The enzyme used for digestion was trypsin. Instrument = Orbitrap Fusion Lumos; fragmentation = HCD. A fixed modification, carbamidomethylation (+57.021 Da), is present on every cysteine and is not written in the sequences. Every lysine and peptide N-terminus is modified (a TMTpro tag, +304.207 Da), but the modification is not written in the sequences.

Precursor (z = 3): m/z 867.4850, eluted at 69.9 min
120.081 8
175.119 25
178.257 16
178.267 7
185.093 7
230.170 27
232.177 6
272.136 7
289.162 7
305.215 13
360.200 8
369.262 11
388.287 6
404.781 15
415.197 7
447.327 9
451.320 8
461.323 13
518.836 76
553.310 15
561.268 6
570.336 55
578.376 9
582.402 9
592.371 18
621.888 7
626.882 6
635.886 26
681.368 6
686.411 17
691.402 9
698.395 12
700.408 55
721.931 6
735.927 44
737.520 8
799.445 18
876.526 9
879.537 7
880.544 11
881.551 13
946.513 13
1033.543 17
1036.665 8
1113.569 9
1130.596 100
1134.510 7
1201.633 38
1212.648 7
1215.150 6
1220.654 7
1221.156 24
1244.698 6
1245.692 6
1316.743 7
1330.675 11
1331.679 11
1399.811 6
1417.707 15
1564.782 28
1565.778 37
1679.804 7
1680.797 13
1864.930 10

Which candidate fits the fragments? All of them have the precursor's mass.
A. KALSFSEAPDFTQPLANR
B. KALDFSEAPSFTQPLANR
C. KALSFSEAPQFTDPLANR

B: KALDFSEAPSFTQPLANR.

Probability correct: 0.99
Ion assignments: 175.119 y1+, 289.162 y2+, 360.200 y3+, 570.336 y5+, 698.395 y6+, 799.445 y7+, 946.513 y8+, 1033.543 y9+, 1130.596 y10+, 1201.633 y11+, 1330.675 y12+, 1417.707 y13+, 1564.782 y14+, 1679.804 y15+, 737.520 b1+, 369.262 b1++, 404.781 b2++, 461.323 b3++, 1036.665 b4+, 518.836 b4++, 592.371 b5++, 635.886 b6++, 1399.811 b7+, 700.408 b7++, 735.927 b8++, 272.136 y2-NH3+, 553.310 y5-NH3+, 681.368 y6-NH3+, 1113.569 y10-NH3+, 626.882 b6-H2O++, 691.402 b7-H2O++, 185.093 int PS, 561.268 int PSFTQ, 120.081 Imm-F, 305.215 tag ion, 1331.679 y12+ 13C, 1565.778 y14+ 13C, 1680.797 y15+ 13C